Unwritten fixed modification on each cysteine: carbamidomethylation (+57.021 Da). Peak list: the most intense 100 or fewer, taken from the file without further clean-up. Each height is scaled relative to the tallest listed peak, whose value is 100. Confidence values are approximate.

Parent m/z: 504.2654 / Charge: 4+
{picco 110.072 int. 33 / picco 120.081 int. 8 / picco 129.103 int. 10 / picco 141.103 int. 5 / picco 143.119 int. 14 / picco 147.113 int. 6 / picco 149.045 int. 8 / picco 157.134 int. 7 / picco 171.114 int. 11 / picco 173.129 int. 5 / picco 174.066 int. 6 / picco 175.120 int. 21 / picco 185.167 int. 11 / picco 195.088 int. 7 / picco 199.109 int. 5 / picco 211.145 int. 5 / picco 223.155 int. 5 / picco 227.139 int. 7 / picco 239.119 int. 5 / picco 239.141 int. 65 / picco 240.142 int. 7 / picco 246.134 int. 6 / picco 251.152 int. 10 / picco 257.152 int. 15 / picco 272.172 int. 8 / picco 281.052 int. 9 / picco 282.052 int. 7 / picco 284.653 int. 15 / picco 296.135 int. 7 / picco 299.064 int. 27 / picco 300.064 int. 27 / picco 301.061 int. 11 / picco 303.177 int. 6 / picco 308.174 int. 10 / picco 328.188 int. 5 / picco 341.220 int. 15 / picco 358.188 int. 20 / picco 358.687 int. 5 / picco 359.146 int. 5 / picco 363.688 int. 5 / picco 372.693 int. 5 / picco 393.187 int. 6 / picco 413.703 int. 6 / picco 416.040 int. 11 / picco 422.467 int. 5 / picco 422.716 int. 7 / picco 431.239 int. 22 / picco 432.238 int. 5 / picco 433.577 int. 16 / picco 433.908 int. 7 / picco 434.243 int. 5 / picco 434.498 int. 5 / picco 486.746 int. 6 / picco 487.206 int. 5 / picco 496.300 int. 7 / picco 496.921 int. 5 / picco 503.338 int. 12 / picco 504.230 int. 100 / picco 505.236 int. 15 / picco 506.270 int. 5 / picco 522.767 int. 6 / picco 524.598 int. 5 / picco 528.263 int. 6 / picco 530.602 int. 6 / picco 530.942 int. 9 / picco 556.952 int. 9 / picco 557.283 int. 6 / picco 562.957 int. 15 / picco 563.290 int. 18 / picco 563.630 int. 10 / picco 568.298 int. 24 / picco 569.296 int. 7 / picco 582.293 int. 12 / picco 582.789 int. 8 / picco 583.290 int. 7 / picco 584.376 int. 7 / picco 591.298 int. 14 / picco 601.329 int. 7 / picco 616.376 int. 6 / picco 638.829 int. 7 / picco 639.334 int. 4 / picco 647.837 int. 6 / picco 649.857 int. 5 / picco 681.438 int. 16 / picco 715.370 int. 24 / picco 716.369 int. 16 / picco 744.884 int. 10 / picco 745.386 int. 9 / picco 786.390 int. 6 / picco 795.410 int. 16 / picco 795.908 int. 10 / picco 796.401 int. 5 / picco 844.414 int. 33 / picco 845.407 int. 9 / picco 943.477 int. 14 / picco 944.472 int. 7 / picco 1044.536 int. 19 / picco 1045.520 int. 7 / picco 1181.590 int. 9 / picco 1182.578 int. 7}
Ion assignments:
175.120,y1 +R
303.177,y2 +Q
431.239,y3 +Q
568.298,y4 +H
284.653,y4++
715.370,y5 +F
358.188,y5++
844.414,y6 +E
422.716,y6++
943.477,y7 +V
1044.536,y8 +T
522.767,y8++
1181.590,y9 +H
591.298,y9++
647.837,y10++ +L
744.884,y12++ +GH
496.921,y12+++
795.410,y13++ +T
530.602,y13+++
562.957,y14+++ +P
422.467,y14++++
257.152,b2 +[+42.0106]-TI
328.188,b3 +A
413.703,y6-H2O++
582.293,y9-H2O++
638.829,y10-H2O++
786.390,y13-H2O++
239.141,b2-H2O
171.114,PT-CO internal
195.088,GH internal
199.109,PT internal
223.155,HL-CO internal
251.152,HL internal
296.135,TGH internal
308.174,GHL internal
110.072,Imm-H
120.081,Imm-F
240.142,b2-H2O isotope
358.687,y5++ isotope
432.238,y3 isotope
530.942,y13+++ isotope
563.290,y14+++ isotope
563.630,y14+++ 2nd isotope
582.789,y9-H2O++ isotope
583.290,y9-H2O++ 2nd isotope
639.334,y10-H2O++ isotope
716.369,y5 isotope
745.386,y12++ isotope
795.908,y13++ isotope
944.472,y7 isotope
Call: [+42.0106]-TIAPTGHLHTVEFHQQR
Estimated probability: 0.99
PTMs: acetylation on the N-terminus; Monoisotopic mass: 2013.0181 Da; Mass error: +7.2 ppm; Backbone bonds with an ion: 14 of 16; Organism: Homo sapiens; Residues whose order the peaks leave open: T1-I2, G6-H7

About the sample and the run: The origin of the sample is Homo sapiens. Protein digestion was performed with trypsin. Dissociation method: HCD.